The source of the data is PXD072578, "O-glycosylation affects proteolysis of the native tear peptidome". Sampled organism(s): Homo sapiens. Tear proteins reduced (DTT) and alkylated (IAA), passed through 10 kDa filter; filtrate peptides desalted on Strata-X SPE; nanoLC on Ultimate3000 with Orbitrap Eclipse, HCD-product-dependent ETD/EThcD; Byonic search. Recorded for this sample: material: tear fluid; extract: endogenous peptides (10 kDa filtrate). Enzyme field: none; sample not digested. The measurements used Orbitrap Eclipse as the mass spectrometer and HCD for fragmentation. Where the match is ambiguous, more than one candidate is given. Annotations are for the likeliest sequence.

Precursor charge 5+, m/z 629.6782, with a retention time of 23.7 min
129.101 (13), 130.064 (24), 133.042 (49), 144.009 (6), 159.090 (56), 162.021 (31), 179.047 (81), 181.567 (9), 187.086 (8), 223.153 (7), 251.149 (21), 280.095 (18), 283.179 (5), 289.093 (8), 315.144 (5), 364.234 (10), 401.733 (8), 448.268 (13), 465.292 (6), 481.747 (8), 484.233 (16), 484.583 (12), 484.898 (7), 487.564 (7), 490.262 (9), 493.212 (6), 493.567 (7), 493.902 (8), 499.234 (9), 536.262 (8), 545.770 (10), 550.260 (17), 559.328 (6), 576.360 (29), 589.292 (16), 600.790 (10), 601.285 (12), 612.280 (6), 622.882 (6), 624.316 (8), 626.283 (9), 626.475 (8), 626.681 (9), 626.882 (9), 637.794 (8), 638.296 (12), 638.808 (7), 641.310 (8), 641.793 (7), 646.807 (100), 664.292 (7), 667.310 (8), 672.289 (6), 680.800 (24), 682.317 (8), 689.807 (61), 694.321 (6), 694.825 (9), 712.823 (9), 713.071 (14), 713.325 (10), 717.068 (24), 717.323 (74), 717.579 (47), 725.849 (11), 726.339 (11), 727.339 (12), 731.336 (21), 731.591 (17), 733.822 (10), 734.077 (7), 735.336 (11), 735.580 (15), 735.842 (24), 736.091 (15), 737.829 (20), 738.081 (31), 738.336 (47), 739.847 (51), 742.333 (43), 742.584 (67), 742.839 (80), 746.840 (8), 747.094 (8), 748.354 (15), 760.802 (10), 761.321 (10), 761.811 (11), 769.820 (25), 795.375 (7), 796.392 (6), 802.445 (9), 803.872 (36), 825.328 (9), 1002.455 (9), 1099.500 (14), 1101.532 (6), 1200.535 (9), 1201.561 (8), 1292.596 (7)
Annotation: y1 (179.047) | y2 (280.095) | y11 2+ (689.807) | y12 2+ (769.820) | b3 (448.268) | b4 (576.360) | b6 (802.445) | b6 2+ (401.733) | b7 2+ (481.747) | b8 2+ (545.770) | b9 2+ (589.292) | b10 (1292.596) | b10 2+ (646.807) | b11 2+ (739.847) | b11 3+ (493.567) | b12 2+ (803.872) | b12 3+ (536.262) | b17 3+ (726.339) | y11-H2O 2+ (680.800) | y12-H2O 2+ (760.802) | y12-NH3 2+ (761.321) | y13-NH3 2+ (825.328) | b4-NH3 (559.328) | b10-H2O 2+ (637.794) | b10-NH3 2+ (638.296) | b11-NH3 2+ (731.336) | b12-NH3 2+ (795.375) | parent-NH3 5+ (626.283) | Imm-C(cam) (133.042) | Imm-W (159.090) | b11 3+ isotope (493.902)
Ranking:
* RYKKPEC[+57.0215]QSDWQC[+57.0215]PGKKRC[+57.0215]C[+57.0215]PDTC[+57.0215]: near certain
Elemental formula: C128H202N42O41S5
Calculated mass: 3143.3616 Da
Backbone bonds with an ion: 13 of 23
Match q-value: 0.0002
Protein match: Antileukoproteinase (SLPI, P03973)
Order not fixed by the main ion series: R1-K3, P5-E6, P14-K17, R18-D22